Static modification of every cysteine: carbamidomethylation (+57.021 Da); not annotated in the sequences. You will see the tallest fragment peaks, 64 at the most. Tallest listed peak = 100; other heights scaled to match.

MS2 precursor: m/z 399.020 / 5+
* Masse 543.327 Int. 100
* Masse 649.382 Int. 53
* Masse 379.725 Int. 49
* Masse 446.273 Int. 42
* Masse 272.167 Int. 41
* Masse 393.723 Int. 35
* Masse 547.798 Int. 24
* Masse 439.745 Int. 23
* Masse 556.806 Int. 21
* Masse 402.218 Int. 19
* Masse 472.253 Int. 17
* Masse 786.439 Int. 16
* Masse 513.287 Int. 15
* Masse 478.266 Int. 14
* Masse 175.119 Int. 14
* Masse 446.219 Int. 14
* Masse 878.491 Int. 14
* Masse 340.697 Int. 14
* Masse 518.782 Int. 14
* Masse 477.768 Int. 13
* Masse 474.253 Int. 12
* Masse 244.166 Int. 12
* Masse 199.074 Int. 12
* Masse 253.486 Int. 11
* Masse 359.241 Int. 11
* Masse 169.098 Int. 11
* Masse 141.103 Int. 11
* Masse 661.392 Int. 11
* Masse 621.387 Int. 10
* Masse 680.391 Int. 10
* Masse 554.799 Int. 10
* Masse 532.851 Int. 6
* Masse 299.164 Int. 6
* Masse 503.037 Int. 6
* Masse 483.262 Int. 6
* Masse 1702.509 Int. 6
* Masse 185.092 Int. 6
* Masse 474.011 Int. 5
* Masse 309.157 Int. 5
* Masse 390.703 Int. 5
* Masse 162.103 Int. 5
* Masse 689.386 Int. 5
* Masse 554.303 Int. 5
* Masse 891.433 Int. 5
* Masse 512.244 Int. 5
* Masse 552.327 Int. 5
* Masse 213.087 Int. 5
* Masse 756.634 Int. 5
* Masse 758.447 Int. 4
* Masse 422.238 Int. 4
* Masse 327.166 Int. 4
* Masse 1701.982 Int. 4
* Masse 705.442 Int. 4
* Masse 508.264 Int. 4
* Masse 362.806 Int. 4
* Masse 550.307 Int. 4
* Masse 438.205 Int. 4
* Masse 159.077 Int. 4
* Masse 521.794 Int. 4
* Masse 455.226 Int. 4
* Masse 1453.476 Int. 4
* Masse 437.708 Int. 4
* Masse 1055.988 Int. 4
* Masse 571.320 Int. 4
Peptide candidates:
#1 PIRPGQHPAASPTHPSAIR via the M+1 peak (confidence 90%)
Mods: none
Explained intensity: 68%
Backbone bonds with an ion: 11 of 18
Protein match: Kinesin-1 heavy chain (KIF5B, P33176)
Taxon: Homo sapiens
Neutral mass: 1990.064 Da (M+1 peak)
Ions assigned:
175.12 y1+
359.24 y3+
446.27 y4+
543.33 y5+
272.17 y5++
680.39 y6+
340.70 y6++
878.49 y8+
439.75 y8++
483.26 y9++
518.78 y10++
554.30 y11++
402.22 y12+++
649.38 b6+
786.44 b7+
393.72 b7++
477.77 b9++
513.29 b10++
556.81 b11++
474.25 y9-H2O++
547.80 b11-H2O++
621.39 a6+
758.45 a7+
141.10 internal PA-CO
159.08 internal AS
169.10 internal PA
185.09 internal SP
327.17 internal PAAS
478.27 b9++ 13C

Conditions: The sample was taken from Homo sapiens. Conditions of this sample: material: cultured cells; fraction: HILIC fraction 14. The protease here was trypsin. Fragmentation technique: HCD.